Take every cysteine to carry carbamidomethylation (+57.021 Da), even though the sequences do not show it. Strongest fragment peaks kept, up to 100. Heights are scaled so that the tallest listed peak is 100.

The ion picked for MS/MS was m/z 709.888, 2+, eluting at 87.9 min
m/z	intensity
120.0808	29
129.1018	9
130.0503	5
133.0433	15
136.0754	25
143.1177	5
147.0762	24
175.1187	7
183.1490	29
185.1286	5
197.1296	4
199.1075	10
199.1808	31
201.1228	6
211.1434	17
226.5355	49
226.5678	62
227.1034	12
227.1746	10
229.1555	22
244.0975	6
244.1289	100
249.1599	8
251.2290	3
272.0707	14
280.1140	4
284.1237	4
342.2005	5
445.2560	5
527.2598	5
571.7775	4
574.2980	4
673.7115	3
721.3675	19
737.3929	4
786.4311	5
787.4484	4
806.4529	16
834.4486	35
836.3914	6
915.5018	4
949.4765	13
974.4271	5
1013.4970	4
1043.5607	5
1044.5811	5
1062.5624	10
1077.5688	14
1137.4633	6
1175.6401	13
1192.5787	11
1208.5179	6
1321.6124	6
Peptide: LIDPPLHEFLPQ - firm
PTMs: none; Bond coverage: 6 of 11; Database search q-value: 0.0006; Measured neutral mass: 1417.761 Da; Specificity: one end was not made by the enzyme; Order not shown by the fragments: P4-E8
What each peak is:
- imm. F, 120.0808
- y1-NH3, 130.0503
- y1, 147.0762
- a2, 199.1808
- y2-NH3, 227.1034
- b2, 227.1746
- y2, 244.1289
- b3, 342.2005
- internal-PPLH, 445.2560
- internal-LHEF, 527.2598
- internal-PPLHE, 574.2980
- internal-PPLHEF, 721.3675
- internal-PLHEFL, 737.3929
- b8, 915.5018
- b9, 1062.5624
- y9, 1077.5688
- b10, 1175.6401
- y10, 1192.5787

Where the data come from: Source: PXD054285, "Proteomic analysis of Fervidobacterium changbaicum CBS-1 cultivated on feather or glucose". Sampled organism(s): Fervidobacterium changbaicum. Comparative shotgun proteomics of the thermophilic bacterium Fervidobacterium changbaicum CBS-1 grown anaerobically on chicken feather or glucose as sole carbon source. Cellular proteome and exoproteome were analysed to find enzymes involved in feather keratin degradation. Conditions of this sample: strain: CBS-1; genome: CP026721. Protein digestion was performed with trypsin. What were the spectra measured on? Orbitrap Exploris 480.